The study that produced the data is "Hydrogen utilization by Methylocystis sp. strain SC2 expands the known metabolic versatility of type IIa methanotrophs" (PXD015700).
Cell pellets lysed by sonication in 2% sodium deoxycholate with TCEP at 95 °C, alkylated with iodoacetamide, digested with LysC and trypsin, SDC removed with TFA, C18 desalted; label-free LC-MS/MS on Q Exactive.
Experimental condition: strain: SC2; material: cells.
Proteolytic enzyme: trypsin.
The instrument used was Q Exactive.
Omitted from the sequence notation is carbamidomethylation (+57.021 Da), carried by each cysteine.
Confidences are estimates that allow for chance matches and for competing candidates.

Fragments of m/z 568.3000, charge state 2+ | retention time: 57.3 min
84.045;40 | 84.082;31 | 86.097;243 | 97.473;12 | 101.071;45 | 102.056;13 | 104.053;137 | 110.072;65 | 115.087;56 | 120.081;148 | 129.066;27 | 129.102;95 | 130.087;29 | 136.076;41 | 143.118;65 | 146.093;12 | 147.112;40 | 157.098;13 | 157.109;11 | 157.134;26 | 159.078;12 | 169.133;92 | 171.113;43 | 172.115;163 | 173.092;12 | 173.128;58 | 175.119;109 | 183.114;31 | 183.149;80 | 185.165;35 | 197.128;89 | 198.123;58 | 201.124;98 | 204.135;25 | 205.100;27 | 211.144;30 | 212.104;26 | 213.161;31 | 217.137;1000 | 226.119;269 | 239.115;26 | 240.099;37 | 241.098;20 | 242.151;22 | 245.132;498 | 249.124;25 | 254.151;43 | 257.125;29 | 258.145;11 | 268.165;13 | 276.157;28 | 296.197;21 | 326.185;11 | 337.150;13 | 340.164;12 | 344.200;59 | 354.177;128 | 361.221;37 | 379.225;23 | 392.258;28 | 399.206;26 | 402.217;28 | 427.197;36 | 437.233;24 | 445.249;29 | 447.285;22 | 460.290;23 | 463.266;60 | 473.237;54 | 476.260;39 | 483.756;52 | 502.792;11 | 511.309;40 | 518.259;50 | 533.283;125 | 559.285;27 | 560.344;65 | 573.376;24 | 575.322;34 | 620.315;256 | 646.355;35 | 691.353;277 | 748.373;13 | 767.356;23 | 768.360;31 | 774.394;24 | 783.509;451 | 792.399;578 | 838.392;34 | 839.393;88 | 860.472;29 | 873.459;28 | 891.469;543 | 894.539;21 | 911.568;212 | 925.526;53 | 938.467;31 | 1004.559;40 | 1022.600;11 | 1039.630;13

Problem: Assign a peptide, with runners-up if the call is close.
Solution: MIVTASGGPFR, probability 0.99

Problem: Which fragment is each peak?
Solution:
y1 175.12
y4 476.26
y5 533.28
y6 620.32
y7 691.35
y8 792.40
y9 891.47
y10 1004.56
b2 245.13
b3 344.20
b4 445.25
y1-18 157.11
y3-17 402.22
y8-18 774.39
y9-18 873.46
y9-18^2 437.23
a2 217.14
internal AS 159.08
internal TA 173.09
internal VT-28 173.13
internal VT-18 183.11
internal IV-28 185.17
internal VT 201.12
internal GGP 212.10
internal IV 213.16
imm L/I 86.10
imm M 104.05
imm F 120.08

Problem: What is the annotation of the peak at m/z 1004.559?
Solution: m/z: 1004.559 | Ion: y10 | Description: the last 10 residues (IVTASGGPFR), charge 1+

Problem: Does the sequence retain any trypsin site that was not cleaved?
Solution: Zero missed sites.